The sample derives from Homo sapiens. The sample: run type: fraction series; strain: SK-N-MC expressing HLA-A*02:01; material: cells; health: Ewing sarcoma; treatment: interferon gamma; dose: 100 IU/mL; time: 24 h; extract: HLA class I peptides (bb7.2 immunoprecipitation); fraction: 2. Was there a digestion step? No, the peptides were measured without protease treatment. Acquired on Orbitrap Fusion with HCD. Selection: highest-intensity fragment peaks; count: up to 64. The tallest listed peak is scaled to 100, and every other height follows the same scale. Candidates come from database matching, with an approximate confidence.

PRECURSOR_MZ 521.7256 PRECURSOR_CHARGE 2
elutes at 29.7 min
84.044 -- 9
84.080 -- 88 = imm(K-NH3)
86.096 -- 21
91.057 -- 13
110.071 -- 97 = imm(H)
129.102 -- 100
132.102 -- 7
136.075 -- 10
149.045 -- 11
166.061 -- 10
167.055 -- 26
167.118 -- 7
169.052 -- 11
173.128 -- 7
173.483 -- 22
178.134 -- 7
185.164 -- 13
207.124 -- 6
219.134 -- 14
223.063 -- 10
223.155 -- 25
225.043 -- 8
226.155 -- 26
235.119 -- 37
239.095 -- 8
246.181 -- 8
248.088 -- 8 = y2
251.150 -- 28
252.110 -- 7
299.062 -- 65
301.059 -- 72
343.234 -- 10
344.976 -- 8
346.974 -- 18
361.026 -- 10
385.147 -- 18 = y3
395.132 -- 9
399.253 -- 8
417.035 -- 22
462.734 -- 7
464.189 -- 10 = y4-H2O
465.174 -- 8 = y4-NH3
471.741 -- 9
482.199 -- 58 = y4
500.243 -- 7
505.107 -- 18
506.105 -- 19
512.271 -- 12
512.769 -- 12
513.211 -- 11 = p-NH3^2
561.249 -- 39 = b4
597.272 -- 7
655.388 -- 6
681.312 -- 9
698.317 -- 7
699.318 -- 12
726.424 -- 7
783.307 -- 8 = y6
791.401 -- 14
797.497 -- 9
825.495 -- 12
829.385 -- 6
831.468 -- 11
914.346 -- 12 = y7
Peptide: KMWDPHND [very strong, 99%]
Error: +2.7 ppm; Protein: U1 small nuclear ribonucleoprotein 70 kDa (SNRNP70, P08621); Protein positions: 87-94; Taxon: Homo sapiens